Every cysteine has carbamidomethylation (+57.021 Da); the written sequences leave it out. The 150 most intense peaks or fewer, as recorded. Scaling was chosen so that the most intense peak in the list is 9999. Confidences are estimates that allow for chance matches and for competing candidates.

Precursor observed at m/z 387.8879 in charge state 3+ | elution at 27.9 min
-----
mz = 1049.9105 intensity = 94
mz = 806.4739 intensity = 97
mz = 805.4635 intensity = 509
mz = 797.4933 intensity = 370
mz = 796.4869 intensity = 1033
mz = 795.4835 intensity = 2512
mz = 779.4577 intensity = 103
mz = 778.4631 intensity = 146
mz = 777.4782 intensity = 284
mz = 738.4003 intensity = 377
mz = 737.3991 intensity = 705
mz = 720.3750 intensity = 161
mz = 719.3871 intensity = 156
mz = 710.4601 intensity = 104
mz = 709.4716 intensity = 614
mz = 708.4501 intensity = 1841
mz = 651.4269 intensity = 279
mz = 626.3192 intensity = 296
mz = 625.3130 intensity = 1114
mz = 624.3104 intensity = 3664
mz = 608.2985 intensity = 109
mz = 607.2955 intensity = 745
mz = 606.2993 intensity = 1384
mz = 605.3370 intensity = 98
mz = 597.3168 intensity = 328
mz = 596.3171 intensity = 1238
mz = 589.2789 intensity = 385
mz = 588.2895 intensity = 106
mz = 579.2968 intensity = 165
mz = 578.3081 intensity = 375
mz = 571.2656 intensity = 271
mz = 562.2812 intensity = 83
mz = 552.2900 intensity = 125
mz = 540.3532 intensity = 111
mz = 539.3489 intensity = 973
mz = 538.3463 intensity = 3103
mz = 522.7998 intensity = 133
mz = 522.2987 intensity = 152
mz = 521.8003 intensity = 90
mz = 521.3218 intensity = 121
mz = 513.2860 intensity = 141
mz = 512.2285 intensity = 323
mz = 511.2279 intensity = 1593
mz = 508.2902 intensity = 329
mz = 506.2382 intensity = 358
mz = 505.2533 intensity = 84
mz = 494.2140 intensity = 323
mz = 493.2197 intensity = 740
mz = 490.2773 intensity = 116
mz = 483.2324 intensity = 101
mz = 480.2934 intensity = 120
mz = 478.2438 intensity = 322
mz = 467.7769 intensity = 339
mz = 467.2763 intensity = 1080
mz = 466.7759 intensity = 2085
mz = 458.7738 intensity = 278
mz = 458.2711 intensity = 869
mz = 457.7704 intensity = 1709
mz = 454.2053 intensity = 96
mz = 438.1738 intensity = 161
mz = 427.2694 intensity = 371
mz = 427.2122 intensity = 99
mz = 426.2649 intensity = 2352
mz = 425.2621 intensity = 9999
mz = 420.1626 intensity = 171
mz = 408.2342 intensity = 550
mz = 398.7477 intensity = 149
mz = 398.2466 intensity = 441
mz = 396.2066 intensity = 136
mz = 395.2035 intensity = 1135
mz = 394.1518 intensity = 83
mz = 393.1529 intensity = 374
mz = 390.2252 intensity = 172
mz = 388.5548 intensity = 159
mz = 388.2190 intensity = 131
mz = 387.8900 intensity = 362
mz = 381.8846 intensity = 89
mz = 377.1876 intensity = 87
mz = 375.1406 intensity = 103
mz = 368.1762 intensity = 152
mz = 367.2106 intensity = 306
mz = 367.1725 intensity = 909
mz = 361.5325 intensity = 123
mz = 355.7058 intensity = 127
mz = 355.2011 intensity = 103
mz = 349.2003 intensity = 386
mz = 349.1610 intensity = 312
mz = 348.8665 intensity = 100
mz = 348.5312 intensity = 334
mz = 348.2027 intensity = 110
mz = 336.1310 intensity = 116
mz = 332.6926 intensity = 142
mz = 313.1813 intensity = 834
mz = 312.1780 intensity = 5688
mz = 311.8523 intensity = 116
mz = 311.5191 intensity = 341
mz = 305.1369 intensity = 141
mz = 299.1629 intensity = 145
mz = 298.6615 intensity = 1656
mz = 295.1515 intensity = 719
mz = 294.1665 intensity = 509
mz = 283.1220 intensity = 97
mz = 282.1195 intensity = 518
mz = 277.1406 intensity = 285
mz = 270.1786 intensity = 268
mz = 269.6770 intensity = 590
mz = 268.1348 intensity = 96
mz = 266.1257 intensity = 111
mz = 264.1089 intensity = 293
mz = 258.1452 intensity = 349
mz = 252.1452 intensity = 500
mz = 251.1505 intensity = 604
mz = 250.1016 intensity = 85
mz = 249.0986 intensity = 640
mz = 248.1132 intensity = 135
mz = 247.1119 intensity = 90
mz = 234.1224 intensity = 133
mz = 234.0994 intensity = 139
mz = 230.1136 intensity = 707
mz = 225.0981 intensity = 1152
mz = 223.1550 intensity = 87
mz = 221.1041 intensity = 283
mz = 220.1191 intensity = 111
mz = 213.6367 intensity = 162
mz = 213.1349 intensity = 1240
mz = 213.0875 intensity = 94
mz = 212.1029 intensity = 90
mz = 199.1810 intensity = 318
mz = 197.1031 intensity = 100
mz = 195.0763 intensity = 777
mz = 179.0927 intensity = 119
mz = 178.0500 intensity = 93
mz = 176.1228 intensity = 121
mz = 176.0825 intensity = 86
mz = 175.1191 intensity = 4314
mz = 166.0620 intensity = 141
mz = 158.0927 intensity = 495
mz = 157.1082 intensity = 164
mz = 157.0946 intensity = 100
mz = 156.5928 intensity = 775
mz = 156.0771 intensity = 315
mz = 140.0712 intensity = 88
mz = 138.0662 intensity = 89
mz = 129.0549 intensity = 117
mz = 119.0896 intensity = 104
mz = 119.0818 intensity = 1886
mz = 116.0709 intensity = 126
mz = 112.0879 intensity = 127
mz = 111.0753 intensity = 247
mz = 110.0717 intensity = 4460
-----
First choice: TQHSGLILHR
Confidence: near certain
Lower-ranked matches: nothing close
Modified residues: none | Theoretical neutral mass: 1160.6414 Da | Precursor error: +0.4 ppm | Bond coverage: 8 of 9 | Protein match: Zinc finger protein 416 (ZNF416, Q9BWM5) | Location: 560-569 | Protein's organism: Homo sapiens | Measured neutral mass: 1160.642 Da
Labelled peaks: immonium H (110.07), immonium H isotope (111.08), immonium R-NH3 (112.09), y2^2+ (156.59), y2^2+ isotope (157.09), y1-H2O (157.11), y1-NH3 (158.09), y1 (175.12), y1 isotope (176.12), HS-CO internal (197.10), b2-H2O (212.10), b2-NH3 (213.09), y3^2+ (213.13), y3^2+ isotope (213.64), LH-CO internal (223.16), HS internal (225.10), b2 (230.11), b5-H2O^2+ (247.11), LH internal (251.15), SGL internal (258.15), HSG-H2O internal (264.11), QH internal (266.13), y4^2+ (269.68), y4^2+ isotope (270.18), HSG internal (282.12), HSG internal isotope (283.12), y2-H2O (294.17), y2-NH3 (295.15), y8^3+ (311.52), y8^3+ isotope (311.85), y2 (312.18), y2 isotope (313.18), b3-H2O (349.16), b3 (367.17), b3 isotope (368.18), precursor-H2O^3+ (381.88), precursor^3+ (387.89), HSGL internal (395.20), HSGL internal isotope (396.21), y7^2+ (398.25), y7^2+ isotope (398.75), y3-NH3 (408.23), y3 (425.26), y3 isotope (426.26), y3 2nd isotope (427.27), b4 (454.21), y8-H2O^2+ (457.77), y8-H2O^2+ isotope (458.27), y8-H2O^2+ 2nd isotope (458.77), y8^2+ (466.78), y8^2+ isotope (467.28), y8^2+ 2nd isotope (467.78), a5 (483.23), b5-H2O (493.22), b5 (511.23), b5 isotope (512.23), y4-NH3 (521.32), y9-H2O^2+ (521.80), y4 (538.35), y4 isotope (539.35), y4 2nd isotope (540.35), a6 (596.32), a6 isotope (597.32), b6-H2O (606.30), b6 (624.31), b6 isotope (625.31), b6 2nd isotope (626.32), y5 (651.43), y6 (708.45), b7-H2O (719.39), b7-NH3 (720.38), b7 (737.40), b7 isotope (738.40), y7-H2O (777.48), y7-NH3 (778.46), y7 (795.48), y7 isotope (796.49), y7 2nd isotope (797.49)

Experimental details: This one is from Homo sapiens. Precursor fragmentation: HCD.